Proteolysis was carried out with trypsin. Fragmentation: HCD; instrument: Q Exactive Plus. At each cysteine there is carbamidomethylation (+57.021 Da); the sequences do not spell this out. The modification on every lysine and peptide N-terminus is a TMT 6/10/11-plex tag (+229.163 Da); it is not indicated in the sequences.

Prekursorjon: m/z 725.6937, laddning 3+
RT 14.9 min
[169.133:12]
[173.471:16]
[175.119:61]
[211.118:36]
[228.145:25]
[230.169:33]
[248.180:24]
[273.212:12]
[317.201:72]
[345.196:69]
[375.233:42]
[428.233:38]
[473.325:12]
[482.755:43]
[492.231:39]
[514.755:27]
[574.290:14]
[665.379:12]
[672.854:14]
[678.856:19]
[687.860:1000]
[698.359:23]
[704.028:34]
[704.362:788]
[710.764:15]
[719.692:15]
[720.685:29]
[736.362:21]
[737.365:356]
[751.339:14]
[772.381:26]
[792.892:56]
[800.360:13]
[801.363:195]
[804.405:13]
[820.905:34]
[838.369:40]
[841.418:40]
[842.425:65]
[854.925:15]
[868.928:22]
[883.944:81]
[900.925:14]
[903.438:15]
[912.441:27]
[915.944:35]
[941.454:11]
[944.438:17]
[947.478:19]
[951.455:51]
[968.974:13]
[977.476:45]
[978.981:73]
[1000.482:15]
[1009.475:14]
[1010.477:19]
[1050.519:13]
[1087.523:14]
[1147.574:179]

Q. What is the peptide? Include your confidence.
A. DM[Oxidation]PPDARPVLSSCESIR (firm, 99%)

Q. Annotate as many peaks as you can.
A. 175.119 (y1), 228.145 (internal AR), 230.169 (tag ion), 317.201 (a1), 345.196 (b1), 375.233 (y3), 428.233 (b2-CH4SO), 492.231 (b2), 514.755 (b7 2+), 574.290 (y10 2+), 678.856 (y12-H2O 2+), 687.860 (y12 2+), 704.362 (b11-NH3 2+), 719.692 (prec-H2O 3+), 736.362 (y13-H2O 2+), 737.365 (b5-CH4SO), 751.339 (y6), 801.363 (b5), 838.369 (y7), 842.425 (y15 2+), 883.944 (y16-CH4SO 2+), 900.925 (b14 2+), 915.944 (y16 2+), 944.438 (b15 2+), 951.455 (y8), 1050.519 (y9), 1147.574 (y10)

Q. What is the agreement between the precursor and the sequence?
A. With a calculated m/z of 725.6960, the error comes to -3.2 ppm.

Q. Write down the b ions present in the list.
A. b1, b2, b5, b7, b14 and b15.

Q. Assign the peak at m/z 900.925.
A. m/z 900.925 is b14 2+: the first 14 residues (DMPPDARPVLSSCE), charge 2+.

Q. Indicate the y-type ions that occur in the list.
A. y1, y3, y6, y7, y8, y9, y10, y12, y15 and y16.